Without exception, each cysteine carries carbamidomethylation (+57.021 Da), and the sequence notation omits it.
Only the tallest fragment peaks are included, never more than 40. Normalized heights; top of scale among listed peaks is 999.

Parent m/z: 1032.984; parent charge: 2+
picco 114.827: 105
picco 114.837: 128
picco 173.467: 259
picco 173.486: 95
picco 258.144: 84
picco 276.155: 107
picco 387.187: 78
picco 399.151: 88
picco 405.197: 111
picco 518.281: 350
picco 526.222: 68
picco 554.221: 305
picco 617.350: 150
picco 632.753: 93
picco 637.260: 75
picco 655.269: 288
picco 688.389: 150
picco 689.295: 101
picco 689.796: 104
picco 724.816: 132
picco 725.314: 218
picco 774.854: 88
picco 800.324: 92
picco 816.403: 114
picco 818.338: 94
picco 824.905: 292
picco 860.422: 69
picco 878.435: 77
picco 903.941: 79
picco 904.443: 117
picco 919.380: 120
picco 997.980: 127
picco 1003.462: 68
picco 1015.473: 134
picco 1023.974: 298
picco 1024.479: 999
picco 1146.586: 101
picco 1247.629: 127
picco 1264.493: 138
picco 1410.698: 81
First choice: [Acetyl]-SESAHTYTSEEIAVLEEK
Reliability: very strong
Modified residues: acetylation on the N-terminus
Chemical formula: C88H137N21O36
Calculated mass: 2063.9535 Da
Source protein: Ornithine aminotransferase (car2, B6JVS7)
Protein positions: 2-19
Protein's organism: Schizosaccharomyces japonicus
Order not fixed by the main ion series: S1-E2, S9-E11, E17-K18
Labelled peaks:
  258.144 y2-H2O
  276.155 y2
  387.187 y3-H2O
  399.151 b4-H2O
  405.197 y3
  518.281 y4
  526.222 a5
  554.221 b5
  617.350 y5
  632.753 b11++
  637.260 b6-H2O
  655.269 b6
  688.389 y6
  689.295 b12++
  689.796 b12++ isotope
  724.816 b13++
  725.314 b13++ isotope
  800.324 b7-H2O
  816.403 y14-NH3++
  818.338 b7
  824.905 y14++
  860.422 y15++
  903.941 y16++
  904.443 y16++ isotope
  919.380 b8
  1023.974 prec-H2O++
  1024.479 prec-NH3++
  1146.586 y10
  1247.629 y11
  1264.493 b11
  1410.698 y12

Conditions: This sample is of Schizosaccharomyces japonicus origin. Sample details: material: vegetative cells; genotype: Pab2-TurboID fusion; treatment: bait: Pab2-TurboID proximity labeling; extract: streptavidin enrichment of biotinylated proteins. Protease for the digest: trypsin. Peptides were fragmented with HCD and the spectra were recorded on Orbitrap Fusion.